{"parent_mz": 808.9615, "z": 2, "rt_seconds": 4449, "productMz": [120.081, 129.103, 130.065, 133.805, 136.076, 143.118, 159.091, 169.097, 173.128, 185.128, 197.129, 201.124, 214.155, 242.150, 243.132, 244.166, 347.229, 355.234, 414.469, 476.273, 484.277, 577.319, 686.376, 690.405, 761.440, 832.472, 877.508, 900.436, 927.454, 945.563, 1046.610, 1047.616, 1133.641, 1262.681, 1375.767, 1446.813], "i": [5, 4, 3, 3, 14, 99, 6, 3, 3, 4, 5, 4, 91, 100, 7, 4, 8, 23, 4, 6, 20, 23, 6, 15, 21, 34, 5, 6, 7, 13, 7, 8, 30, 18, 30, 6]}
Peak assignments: y1-H2O at 129.103 | a1 at 143.118 | int(SL-CO) at 173.128 | int(AL) at 185.128 | int(SL) at 201.124 | a2 at 214.155 | b2 at 242.150 | int(LE) at 243.132 | y3 at 347.229 | b3 at 355.234 | y4 at 476.273 | b4 at 484.277 | y5 at 577.319 | y6 at 690.405 | y7 at 761.440 | y8 at 832.472 | y9 at 945.563 | y10 at 1046.610 | y10 isotope at 1047.616 | y11 at 1133.641 | y12 at 1262.681 | y13 at 1375.767 | y14 at 1446.813
Top candidate: [Carbamidomethyl]-LALESTLAAITESLK 0.85; alternatively something else 0.15
Mass error: +3.2 ppm; Bond coverage: 12 of 14; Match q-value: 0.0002; Observed mass: 1615.908 Da; Order not fixed by the main ion series: S13-K15

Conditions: Digested with trypsin. The spectra come from Q Exactive HF, and fragmentation was by HCD.